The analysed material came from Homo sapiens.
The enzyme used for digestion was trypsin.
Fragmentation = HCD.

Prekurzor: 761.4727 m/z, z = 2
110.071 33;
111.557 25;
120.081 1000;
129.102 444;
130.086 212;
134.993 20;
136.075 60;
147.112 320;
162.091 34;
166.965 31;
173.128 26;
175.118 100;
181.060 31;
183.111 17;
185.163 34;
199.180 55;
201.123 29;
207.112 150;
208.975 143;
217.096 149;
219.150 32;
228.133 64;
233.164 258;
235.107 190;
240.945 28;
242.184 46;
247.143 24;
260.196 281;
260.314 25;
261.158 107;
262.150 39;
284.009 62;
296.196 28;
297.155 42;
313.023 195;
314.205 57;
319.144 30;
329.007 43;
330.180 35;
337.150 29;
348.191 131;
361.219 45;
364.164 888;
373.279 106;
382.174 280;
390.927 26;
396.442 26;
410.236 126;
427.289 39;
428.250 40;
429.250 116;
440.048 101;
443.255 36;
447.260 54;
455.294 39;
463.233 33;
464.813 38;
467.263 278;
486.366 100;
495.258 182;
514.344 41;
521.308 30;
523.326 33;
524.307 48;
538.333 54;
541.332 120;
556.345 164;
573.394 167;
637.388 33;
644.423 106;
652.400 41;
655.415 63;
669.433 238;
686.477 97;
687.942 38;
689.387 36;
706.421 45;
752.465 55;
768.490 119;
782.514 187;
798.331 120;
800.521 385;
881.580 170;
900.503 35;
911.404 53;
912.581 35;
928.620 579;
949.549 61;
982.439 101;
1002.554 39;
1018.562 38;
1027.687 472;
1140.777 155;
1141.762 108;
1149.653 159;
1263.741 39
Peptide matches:
1. FSFIVKNLSLLIK (near certain, 99%)
Share of listed intensity explained: 71% | Bonds covered: 12 of 12 | From protein: Natural killer cell receptor 2B4 (CD244, Q9BZW8) | Residues: 83-95 | Residues the ladder does not order: none
Assignments: 120.081 = Imm-F; 364.164 = b3-H2O; 928.620 = y8; 1027.687 = y9; 129.102 = y1-H2O; 800.521 = y7; 147.112 = y1; 260.196 = y2; 382.174 = b3; 467.263 = a4; 233.164 = FI-CO internal; 130.086 = y1-NH3; 235.107 = b2; 782.514 = y7-H2O; 495.258 = b4; 573.394 = y5; 1149.653 = b10; 1140.777 = y10; 207.112 = a2; 217.096 = b2-H2O; 348.191 = SFI internal; 261.158 = FI internal; 644.423 = y11²⁺; 373.279 = y3; 486.366 = y4; 686.477 = y6; 228.133 = NL internal; 949.549 = b8; 314.205 = LSL internal; 752.465 = precursor-H2O²⁺; 447.260 = SFIV internal; 242.184 = y2-H2O; 514.344 = y9²⁺; 428.250 = NLSL internal; 455.294 = IVKN internal; 427.289 = LSLL internal; 1018.562 = b9-H2O; 687.942 = y12²⁺; 464.813 = y8²⁺; 330.180 = SFI-H2O internal; 201.123 = LS internal; 296.196 = LSL-H2O internal; 173.128 = LS-CO internal; 183.111 = LS-H2O internal